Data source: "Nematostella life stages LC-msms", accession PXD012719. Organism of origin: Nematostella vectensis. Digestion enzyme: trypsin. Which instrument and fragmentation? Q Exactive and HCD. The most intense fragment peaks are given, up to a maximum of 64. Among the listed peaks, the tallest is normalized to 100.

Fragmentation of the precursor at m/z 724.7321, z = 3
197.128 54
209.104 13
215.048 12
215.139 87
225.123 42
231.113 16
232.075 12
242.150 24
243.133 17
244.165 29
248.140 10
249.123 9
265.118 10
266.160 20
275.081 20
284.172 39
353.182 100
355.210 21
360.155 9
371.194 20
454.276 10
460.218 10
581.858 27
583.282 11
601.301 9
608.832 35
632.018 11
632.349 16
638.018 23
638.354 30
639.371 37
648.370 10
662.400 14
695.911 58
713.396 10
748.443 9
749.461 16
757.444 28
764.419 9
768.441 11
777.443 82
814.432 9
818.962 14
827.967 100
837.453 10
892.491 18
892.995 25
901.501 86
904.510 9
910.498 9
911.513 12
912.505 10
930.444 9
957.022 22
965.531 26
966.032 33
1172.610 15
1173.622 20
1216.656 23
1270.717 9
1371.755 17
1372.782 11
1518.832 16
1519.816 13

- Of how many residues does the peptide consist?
  The peptide is 19 residues long.

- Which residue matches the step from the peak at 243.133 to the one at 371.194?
  The gap comes to 128.061. The residue that fits is glutamine (Q), residue mass 128.059.

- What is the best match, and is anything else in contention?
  {"ELQFTYLDTVGRPVVVAHK": "very strong"}

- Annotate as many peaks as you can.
  284.172 = y2 +HK, 355.210 = y3 +A, 454.276 = y4 +V, 749.461 = y7 +PVV, 581.858 = y11(2+), 639.371 = y12(2+) +D, 695.911 = y13(2+) +L, 777.443 = y14(2+) +Y, 827.967 = y15(2+) +T, 901.501 = y16(2+) +F, 965.531 = y17(2+) +Q, 243.133 = b2 +EL, 371.194 = b3 +Q, 266.160 = y2-18, 768.441 = y14-18(2+), 818.962 = y15-18(2+), 892.491 = y16-18(2+), 892.995 = y16-17(2+), 957.022 = y17-17(2+), 225.123 = b2-18, 353.182 = b3-18, 601.301 = b5-18, 215.139 = a2, 197.128 = internal-PV, 209.104 = internal-AH, 231.113 = internal-FT-18, 242.150 = internal-LQ, 249.123 = internal-FT, 265.118 = internal-TY, 966.032 = y17(2+) isotope

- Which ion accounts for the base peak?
  Ion: y15(2+). m/z: 827.967. Corresponds to the last 15 residues (TYLDTVGRPVVVAHK), charge 2+.

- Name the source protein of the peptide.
  Dolichyl-diphosphooligosaccharide--protein glycosyltransferase subunit 1 (NEMVEDRAFT_v1g241029, A7RVR9), residues 390 to 408.